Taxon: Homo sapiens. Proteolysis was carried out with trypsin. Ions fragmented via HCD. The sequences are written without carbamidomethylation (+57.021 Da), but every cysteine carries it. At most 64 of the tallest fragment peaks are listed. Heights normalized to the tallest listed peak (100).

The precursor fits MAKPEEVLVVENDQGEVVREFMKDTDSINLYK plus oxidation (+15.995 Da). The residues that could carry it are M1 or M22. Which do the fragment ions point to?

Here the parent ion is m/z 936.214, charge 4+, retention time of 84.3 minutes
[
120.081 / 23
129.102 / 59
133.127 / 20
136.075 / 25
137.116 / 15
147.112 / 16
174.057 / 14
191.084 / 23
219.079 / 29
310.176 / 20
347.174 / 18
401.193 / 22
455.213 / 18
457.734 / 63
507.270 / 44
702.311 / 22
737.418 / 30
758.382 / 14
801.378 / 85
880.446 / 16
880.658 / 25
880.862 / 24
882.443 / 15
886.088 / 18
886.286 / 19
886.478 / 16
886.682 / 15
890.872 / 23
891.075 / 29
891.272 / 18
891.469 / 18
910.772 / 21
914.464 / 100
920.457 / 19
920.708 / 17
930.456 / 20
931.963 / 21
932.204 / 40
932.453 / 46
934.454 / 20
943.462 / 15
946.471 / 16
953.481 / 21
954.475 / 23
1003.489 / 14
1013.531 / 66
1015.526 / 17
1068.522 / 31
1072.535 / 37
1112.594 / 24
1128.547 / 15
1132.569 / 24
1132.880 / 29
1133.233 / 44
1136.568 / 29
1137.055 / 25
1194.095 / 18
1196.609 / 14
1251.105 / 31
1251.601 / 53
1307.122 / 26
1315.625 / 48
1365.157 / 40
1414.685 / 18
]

The modification is placed on M1, which gives M(ox)AKPEEVLVVENDQGEVVREFMKDTDSINLYK. ion(s): b8 2+ at 457.734, b8 at 914.464 and b9 at 1013.531 | fits: M1 | does not fit: M22.

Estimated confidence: very high, 99%
Peaks accounted for:
b8 914.464
b7 801.378
b9 1013.531
b8 2+ 457.734
y1-H2O 129.102
y21 2+ isotope 1251.601
y22 2+ 1315.625
b9 2+ 507.270
y23 2+ 1365.157
y18 2+ 1072.535
y21 2+ 1251.105
y9 1068.522
y6 737.418
b2 219.079
y19 2+ 1136.568
y22-NH3 2+ 1307.122
imm Y 136.075
y29 3+ 1132.569
b10 1112.594
a2 191.084
imm F 120.081
b7 2+ 401.193
b6 702.311
y8 953.481
precursor-NH3 4+ 931.963
y2 310.176
b24 3+ 930.456
b3 347.174
internal-PEEV 455.213
y24 2+ 1414.685
y1 147.112
y14 2+ 880.446
y24 3+ 943.462
y10 1196.609